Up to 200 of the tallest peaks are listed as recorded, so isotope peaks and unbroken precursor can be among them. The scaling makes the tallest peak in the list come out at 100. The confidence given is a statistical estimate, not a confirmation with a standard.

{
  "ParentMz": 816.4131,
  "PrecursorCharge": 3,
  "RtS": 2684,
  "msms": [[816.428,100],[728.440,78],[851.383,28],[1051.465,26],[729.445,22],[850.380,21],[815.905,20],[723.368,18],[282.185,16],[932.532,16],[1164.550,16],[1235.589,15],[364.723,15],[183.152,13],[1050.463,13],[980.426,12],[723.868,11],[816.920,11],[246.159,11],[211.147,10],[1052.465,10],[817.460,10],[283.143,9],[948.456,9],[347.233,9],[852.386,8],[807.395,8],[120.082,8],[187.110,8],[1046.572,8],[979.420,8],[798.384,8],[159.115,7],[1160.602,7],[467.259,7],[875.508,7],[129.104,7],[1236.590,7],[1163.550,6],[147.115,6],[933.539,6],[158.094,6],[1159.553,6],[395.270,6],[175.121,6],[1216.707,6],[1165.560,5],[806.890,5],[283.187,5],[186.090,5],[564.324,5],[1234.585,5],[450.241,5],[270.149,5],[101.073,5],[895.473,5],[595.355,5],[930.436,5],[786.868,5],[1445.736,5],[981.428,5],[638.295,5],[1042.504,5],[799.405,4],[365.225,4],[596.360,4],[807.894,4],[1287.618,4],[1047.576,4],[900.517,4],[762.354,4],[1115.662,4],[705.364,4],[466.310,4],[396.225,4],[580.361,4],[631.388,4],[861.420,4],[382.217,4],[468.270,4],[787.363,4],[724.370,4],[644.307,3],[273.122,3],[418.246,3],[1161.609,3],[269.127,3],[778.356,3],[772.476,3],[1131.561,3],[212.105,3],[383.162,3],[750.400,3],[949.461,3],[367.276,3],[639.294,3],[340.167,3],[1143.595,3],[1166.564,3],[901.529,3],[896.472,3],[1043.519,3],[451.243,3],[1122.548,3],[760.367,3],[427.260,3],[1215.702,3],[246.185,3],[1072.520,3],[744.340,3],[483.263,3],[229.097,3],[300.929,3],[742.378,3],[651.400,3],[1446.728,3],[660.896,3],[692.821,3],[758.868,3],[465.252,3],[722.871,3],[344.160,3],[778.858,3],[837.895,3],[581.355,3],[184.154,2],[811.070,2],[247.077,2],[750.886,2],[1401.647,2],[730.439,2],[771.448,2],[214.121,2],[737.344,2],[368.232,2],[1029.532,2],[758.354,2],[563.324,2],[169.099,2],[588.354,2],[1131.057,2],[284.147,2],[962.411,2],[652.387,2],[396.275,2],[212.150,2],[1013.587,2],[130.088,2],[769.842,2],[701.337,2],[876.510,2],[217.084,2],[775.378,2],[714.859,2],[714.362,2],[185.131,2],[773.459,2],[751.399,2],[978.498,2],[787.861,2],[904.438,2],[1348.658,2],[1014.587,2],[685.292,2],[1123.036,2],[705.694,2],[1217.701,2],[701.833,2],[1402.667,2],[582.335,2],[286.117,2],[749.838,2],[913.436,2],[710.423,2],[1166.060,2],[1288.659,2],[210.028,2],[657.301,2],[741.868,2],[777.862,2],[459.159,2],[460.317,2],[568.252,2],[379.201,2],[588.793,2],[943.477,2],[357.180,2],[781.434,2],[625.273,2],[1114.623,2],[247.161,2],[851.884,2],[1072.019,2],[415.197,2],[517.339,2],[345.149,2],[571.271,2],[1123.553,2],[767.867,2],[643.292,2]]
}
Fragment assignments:
y1 +K: 147.115
y2 +V: 246.185
y3 +T: 347.233
y4 +L: 460.317
y6 +GN: 631.388
y7 +P: 728.440
y7++: 364.723
y8 +F: 875.508
y9 +G: 932.532
y10 +N: 1046.572
y14++: 750.400
y21++: 1131.057
b2 +VS: 187.110
b7: 760.367
b8 +T: 861.420
b9 +S: 948.456
b11 +PN: 1159.553
b12 +Q: 1287.618
b12++: 644.307
b13 +N: 1401.647
b13++: 701.337
b14++ +N: 758.354
b15++ +G: 786.868
y1-H2O: 129.104
y1-NH3: 130.088
y7-H2O: 710.423
y11-NH3: 1143.595
y20-NH3++: 1072.019
y21-NH3++: 1122.548
b2-H2O: 169.099
b3-H2O: 270.149
b4-H2O: 357.180
b9-H2O: 930.436
b11-H2O++: 571.271
b13-NH3++: 692.821
b14-NH3++: 749.838
b15-H2O++: 777.862
b15-NH3++: 778.356
a2: 159.115
a11: 1131.561
internal-PGN: 269.127
internal-NNG: 286.117
internal-THT: 340.167
internal-PGNLT: 483.263
internal-PNQNN: 568.252
internal-PGNLTV: 582.335
internal-PNQNNG: 625.273
Imm-Q: 101.073
Imm-F: 120.082
y7++ isotope: 365.225
b13++ isotope: 701.833
y7 isotope: 729.445
b15-NH3++ isotope: 778.858
b15++ isotope: 787.363
b15++ 2nd isotope: 787.861
y8 isotope: 876.510
y9 isotope: 933.539
b9 isotope: 949.461
y10 isotope: 1047.576
y20-NH3++ isotope: 1072.520
Possible peptides:
#1 VSTSFTHTSPNQNNGFPGNLTVK 99%
Calculated monoisotopic mass: 2446.1877 Da; Precursor error: +12.2 ppm; Intensity explained: 31%; Stretches of unproven order: V1-S2, T3-H7, P10-N11, G18-N19
Probable co-eluting peptide: NAPIALAEPDNYDAR (2+, m/z 815.41): y1 175.121, b2 186.090, y2 246.159, b3 283.143, y5 638.295, y7 850.380, y8 979.420, y9 1050.463, y10 1163.550, y11 1234.585

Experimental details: Recorded for this sample: material: bacterial cells; medium: meat simulation medium; time: exponential growth phase. The enzyme used for digestion was trypsin. Instrument and fragmentation method: Q Exactive HF-X, HCD.